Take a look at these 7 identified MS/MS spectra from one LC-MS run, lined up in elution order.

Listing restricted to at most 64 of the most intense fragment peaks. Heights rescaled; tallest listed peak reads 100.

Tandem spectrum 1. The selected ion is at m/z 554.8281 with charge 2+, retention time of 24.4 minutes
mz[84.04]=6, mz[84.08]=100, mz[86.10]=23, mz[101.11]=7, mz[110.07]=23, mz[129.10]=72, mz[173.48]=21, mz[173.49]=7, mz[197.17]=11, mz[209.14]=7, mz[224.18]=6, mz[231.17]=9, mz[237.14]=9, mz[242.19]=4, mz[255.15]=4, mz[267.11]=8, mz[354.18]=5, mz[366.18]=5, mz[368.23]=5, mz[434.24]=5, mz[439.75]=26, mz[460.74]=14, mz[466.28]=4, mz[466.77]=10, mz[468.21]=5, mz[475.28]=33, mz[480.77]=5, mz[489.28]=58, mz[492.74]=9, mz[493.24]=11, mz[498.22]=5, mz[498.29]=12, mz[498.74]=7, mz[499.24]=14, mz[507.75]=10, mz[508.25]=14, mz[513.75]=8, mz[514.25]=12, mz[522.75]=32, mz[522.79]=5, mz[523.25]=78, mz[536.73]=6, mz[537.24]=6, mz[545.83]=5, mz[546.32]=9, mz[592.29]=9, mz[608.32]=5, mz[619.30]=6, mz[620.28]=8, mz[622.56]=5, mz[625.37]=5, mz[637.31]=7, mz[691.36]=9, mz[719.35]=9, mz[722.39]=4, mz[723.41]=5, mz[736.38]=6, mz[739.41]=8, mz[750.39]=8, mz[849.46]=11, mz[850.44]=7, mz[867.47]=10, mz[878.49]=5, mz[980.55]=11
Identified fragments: 84.04 immonium E-H2O | 84.08 immonium K-NH3 | 86.10 immonium L/I | 101.11 a1 | 110.07 immonium H | 224.18 b2-H2O | 231.17 y2 | 242.19 b2 | 366.18 int. EHV | 368.23 y3 | 434.24 y7²⁺ | 439.75 b7²⁺ | 466.28 b4-H2O | 480.77 b8-NH3²⁺ | 489.28 b8²⁺ | 545.83 prec-H2O²⁺ | 546.32 prec-NH3²⁺ | 625.37 y5 | 722.39 y6-NH3 | 723.41 b6-H2O | 739.41 y6 | 849.46 y7-H2O | 850.44 y7-NH3 | 867.47 y7 | 878.49 b7 | 980.55 y8
Putative peptide: KLQNKEHVI (very strong, 99%)
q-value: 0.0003
From protein: Large ribosomal subunit protein uL16 (RPL10, P27635)
Order taken from the database: K5-E6

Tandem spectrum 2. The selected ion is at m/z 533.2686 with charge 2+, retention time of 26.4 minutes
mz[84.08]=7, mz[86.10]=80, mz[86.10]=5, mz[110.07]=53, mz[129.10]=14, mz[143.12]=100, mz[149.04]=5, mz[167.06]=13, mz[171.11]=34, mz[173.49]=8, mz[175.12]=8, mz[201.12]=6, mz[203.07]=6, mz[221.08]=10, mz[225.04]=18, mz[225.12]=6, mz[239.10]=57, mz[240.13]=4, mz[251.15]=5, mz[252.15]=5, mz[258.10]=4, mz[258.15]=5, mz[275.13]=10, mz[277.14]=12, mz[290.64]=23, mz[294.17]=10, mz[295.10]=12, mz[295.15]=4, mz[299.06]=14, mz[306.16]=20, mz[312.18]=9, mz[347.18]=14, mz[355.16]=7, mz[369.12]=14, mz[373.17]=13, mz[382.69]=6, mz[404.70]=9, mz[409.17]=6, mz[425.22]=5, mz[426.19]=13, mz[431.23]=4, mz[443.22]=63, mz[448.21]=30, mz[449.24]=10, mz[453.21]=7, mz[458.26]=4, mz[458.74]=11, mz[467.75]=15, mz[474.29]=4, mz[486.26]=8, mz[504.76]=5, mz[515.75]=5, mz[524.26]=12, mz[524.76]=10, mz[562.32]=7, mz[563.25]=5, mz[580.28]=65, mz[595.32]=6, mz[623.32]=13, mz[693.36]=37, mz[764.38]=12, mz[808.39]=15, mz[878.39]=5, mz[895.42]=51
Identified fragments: 86.10 immonium L/I | 110.07 immonium H | 143.12 a2 | 171.11 b2 | 201.12 int. LS | 203.07 int. SD | 240.13 b3-H2O | 251.15 int. IH | 258.15 b3 | 275.13 int. HH | 290.64 y4²⁺ | 294.17 int. HR | 306.16 y2 | 347.18 y5²⁺ | 355.16 b4-H2O | 373.17 b4 | 404.70 y6²⁺ | 426.19 y3-NH3 | 431.23 int. HHR | 443.22 y3 | 448.21 y7²⁺ | 453.21 int. SDIH | 458.26 a5 | 458.74 b8²⁺ | 486.26 b5 | 504.76 y8²⁺ | 524.26 prec-H2O²⁺ | 524.76 prec-NH3²⁺ | 563.25 y4-NH3 | 580.28 y4 | 595.32 a6 | 623.32 b6 | 693.36 y5 | 808.39 y6 | 878.39 y7-NH3 | 895.42 y7
Putative peptide: GLSDIHHRM (very strong, 99%)
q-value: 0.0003
From protein: Abasic site processing protein HMCES (HMCES, Q96FZ2)
Order taken from the database: none

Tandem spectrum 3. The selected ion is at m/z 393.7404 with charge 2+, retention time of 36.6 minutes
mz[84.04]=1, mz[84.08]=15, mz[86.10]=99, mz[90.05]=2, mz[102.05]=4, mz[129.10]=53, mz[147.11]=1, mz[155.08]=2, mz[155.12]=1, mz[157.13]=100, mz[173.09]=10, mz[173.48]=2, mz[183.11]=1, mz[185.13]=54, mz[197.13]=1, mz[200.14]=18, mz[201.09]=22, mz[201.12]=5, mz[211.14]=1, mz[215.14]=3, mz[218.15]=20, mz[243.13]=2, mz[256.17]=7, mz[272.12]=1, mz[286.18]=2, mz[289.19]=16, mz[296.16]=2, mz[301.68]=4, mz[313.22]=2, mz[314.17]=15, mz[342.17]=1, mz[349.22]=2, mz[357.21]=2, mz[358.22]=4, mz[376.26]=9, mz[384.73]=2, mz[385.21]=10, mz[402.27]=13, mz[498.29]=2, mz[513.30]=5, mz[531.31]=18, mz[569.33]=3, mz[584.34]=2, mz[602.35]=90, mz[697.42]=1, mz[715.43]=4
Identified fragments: 84.04 immonium E-H2O | 84.08 immonium K-NH3 | 86.10 immonium L/I | 90.05 y1 | 102.05 immonium E | 157.13 a2 | 173.09 int. AE-CO | 185.13 b2 | 200.14 y2-H2O | 201.09 int. AE | 201.12 y2-NH3 | 215.14 int. EI-CO | 218.15 y2 | 243.13 int. EI | 256.17 b3 | 289.19 y3 | 296.16 int. LAE-H2O | 301.68 y6²⁺ | 313.22 int. IAK | 314.17 int. LAE | 349.22 b7²⁺ | 357.21 a4 | 358.22 y7²⁺ | 384.73 prec-H2O²⁺ | 385.21 b4 | 402.27 y4 | 498.29 b5 | 513.30 y5-H2O | 531.31 y5 | 569.33 b6 | 584.34 y6-H2O | 602.35 y6 | 697.42 b7 | 715.43 y7
Putative peptide: ALAEIAKA (very strong, 98%)
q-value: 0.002
From protein: Splicing factor, proline- and glutamine-rich (SFPQ, P23246)
Order taken from the database: none

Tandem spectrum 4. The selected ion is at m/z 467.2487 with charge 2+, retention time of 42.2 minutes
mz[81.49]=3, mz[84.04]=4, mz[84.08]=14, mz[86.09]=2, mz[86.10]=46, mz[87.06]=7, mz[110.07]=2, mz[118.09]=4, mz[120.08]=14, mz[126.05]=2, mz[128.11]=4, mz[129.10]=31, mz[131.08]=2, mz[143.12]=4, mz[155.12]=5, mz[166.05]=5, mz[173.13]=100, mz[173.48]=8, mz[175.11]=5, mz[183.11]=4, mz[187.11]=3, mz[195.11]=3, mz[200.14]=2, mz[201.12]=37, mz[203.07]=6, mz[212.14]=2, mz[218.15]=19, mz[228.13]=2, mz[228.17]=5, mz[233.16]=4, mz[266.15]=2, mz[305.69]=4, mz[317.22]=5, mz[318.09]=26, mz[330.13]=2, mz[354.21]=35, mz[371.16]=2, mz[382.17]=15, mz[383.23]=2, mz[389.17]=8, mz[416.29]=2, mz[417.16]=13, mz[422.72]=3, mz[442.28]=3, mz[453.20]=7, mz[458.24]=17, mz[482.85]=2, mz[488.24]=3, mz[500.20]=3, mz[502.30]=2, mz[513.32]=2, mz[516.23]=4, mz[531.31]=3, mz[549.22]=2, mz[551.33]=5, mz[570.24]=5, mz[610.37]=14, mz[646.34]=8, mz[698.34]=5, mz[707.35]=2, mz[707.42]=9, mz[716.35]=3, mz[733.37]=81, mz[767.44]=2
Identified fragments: 84.08 immonium K-NH3 | 86.10 immonium L/I | 173.13 a2 | 183.11 b2-H2O | 200.14 y2-H2O | 201.12 b2 | 203.07 int. SD | 218.15 y2 | 228.17 int. VK | 317.22 y3 | 318.09 int. SDD | 330.13 int. DDV | 416.29 y4 | 417.16 int. SDDV | 422.72 b8²⁺ | 458.24 prec-H2O²⁺ | 500.20 b5-H2O | 531.31 y5 | 646.34 y6 | 698.34 b7-H2O | 716.35 b7 | 733.37 y7
Putative peptide: SLSDDVVKA (very strong, 99%)
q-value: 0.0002
From protein: Hydroxysteroid dehydrogenase-like protein 2 (HSDL2, Q6YN16)
Order taken from the database: S1-L2

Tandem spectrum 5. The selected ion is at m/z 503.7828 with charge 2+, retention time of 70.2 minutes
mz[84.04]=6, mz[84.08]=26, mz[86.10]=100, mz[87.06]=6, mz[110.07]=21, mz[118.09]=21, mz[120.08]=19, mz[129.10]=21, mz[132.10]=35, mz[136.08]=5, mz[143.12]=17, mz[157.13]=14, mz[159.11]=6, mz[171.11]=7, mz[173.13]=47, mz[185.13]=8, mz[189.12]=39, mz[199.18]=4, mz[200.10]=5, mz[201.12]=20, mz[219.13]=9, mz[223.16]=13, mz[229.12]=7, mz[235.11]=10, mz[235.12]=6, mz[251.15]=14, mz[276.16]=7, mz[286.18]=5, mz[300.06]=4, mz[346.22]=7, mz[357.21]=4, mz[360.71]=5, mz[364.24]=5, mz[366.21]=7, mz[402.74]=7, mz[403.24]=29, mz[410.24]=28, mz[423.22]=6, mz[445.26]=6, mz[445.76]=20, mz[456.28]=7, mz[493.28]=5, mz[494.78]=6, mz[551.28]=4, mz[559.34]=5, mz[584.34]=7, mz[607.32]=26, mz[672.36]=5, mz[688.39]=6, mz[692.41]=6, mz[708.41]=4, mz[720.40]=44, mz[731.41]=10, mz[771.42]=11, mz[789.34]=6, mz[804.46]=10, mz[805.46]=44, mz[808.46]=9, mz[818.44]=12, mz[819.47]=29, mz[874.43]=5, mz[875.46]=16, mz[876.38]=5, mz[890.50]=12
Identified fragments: 84.04 immonium Q-NH3 | 84.08 immonium K-NH3 | 86.10 immonium L/I | 120.08 immonium F | 132.10 y1 | 171.11 y2-H2O | 189.12 y2 | 276.16 y3 | 357.21 b3 | 423.22 y4 | 456.28 b4 | 494.78 prec-H2O²⁺ | 551.28 y5 | 584.34 b5 | 731.41 b6 | 818.44 b7 | 875.46 b8
Putative peptide: KLDVQFSGL (very strong, 99%)
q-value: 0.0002
From protein: Filamin-A (FLNA, P21333)
Order taken from the database: K1-D3
Looks chimeric with: HIIENIVAV, 2+, precursor 504.30. Ions: 118.09 y1 | 251.15 b2 | 364.24 b3 | 493.28 b4 | 607.32 b5 | 720.40 b6 | 819.47 b7 | 890.50 b8

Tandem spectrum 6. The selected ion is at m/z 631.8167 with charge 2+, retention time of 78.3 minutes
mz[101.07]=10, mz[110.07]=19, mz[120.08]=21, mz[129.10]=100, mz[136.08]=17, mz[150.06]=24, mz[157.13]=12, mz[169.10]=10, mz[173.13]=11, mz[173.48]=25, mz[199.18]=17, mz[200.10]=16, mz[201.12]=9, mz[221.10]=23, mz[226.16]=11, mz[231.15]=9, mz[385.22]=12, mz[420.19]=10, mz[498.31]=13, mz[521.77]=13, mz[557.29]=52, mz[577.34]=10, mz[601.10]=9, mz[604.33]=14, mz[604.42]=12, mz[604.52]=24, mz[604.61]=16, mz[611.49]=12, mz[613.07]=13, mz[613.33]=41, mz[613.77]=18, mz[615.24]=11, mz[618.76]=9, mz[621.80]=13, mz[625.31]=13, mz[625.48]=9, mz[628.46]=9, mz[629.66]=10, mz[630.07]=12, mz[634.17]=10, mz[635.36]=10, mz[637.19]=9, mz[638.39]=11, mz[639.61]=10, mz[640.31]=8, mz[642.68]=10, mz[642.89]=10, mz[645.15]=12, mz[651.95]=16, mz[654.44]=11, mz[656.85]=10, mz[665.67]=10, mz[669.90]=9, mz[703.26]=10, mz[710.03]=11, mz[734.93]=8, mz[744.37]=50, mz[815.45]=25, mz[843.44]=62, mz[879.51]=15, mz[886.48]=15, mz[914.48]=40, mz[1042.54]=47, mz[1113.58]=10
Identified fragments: 101.07 immonium Q | 150.06 y1 | 221.10 y2 | 420.19 y4 | 498.31 b4 | 521.77 b9²⁺ | 557.29 b10²⁺ | 613.33 b5 | 744.37 b6 | 815.45 a7 | 843.44 b7 | 886.48 a8 | 914.48 b8 | 1042.54 b9 | 1113.58 b10
Putative peptide: RLIDDMVAQAM (very strong, 99%)
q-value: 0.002
From protein: Isocitrate dehydrogenase [NADP] cytoplasmic (IDH1, O75874)
Order taken from the database: R1-D4

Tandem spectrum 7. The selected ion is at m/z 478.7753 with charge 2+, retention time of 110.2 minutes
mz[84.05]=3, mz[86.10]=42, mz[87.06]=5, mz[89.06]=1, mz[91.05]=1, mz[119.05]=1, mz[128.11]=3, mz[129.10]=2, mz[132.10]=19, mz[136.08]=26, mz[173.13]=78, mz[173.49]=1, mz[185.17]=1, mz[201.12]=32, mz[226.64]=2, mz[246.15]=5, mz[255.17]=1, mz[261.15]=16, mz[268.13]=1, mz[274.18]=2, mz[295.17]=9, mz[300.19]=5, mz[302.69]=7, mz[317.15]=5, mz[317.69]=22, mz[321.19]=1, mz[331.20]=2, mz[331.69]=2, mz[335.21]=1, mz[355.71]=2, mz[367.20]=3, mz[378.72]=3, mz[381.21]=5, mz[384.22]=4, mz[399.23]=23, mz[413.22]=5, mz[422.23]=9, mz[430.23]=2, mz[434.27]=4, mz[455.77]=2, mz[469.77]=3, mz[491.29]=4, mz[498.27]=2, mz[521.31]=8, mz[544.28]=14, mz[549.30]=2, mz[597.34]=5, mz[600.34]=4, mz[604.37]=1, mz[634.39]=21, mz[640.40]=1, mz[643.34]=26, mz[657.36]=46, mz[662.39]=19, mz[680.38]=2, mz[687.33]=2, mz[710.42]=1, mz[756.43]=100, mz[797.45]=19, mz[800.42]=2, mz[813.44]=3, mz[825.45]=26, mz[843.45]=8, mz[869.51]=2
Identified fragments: 86.10 immonium L/I | 87.06 immonium N | 132.10 y1 | 173.13 a2 | 201.12 b2 | 246.15 y2 | 300.19 b3 | 430.23 y4 | 469.77 prec-H2O²⁺ | 657.36 y6 | 756.43 y7 | 797.45 a8 | 825.45 b8 | 869.51 y8
Putative peptide: SIVNLPSNL (strong, 95%)
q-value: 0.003
From protein: ATP-binding cassette sub-family E member 1 (ABCE1, P61221)
Order taken from the database: N4-L5, P6-S7

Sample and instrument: Taxon: Homo sapiens. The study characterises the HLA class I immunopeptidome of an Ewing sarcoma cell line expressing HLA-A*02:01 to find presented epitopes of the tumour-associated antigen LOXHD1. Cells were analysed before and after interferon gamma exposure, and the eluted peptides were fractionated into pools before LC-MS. Recorded for this sample: run type: fraction series; strain: SK-N-MC expressing HLA-A*02:01; material: cells; health: Ewing sarcoma; treatment: interferon gamma; dose: 100 IU/mL; time: 24 h; extract: HLA class I peptides (bb7.2 immunoprecipitation); fraction: 3. Sample preparation did not include digestion with a protease. Fragmentation: HCD; instrument: Orbitrap Fusion.